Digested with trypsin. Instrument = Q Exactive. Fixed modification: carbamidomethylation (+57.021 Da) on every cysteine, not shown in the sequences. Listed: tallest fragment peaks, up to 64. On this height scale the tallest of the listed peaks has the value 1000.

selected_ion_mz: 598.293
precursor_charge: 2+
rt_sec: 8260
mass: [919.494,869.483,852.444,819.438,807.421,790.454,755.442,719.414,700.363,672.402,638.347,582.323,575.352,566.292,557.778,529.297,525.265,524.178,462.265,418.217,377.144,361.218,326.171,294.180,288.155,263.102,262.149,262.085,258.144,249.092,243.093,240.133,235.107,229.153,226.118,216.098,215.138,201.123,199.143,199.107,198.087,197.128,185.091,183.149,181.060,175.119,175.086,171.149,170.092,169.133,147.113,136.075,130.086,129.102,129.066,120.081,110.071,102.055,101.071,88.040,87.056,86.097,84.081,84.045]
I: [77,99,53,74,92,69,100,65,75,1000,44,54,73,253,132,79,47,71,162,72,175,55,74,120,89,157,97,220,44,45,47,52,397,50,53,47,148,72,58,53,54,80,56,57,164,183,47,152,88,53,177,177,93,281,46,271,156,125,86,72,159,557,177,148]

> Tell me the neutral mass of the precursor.
Take the m/z, subtract 1.00728, multiply what remains by 2, and you get 1194.571 Da.

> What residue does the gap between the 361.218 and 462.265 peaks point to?
The distance between the peaks is 101.047, which fits the residue mass of threonine (T), 101.048.

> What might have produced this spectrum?
- DFNM(+15.99)PLTVSR	0.99

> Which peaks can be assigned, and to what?
m/z 86.097: imm. L/I
m/z 87.056: imm. N
m/z 88.040: a1
m/z 120.081: imm. F
m/z 175.119: y1
m/z 197.128: internal LT-18
m/z 201.123: internal TV
m/z 215.138: internal LT
m/z 235.107: a2
m/z 262.085: internal NM(+15.99)
m/z 262.149: y2
m/z 263.102: b2
m/z 288.155: internal TVS
m/z 361.218: y3
m/z 377.144: b3
m/z 462.265: y4
m/z 524.178: b4
m/z 566.292: parent-64^2
m/z 575.352: y5
m/z 672.402: y6
m/z 755.442: y7-64
m/z 819.438: y7
m/z 869.483: y8-64

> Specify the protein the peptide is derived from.
LIM domain-binding protein 3a isoform 2 (ldb3a, A0AB13ABV2), residues 23 to 32.

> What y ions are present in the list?
y1, y2, y3, y4, y5, y6 and y7.

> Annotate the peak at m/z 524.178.
m/z 524.178, ion b4, the first 4 residues (DFNM), charge 1+.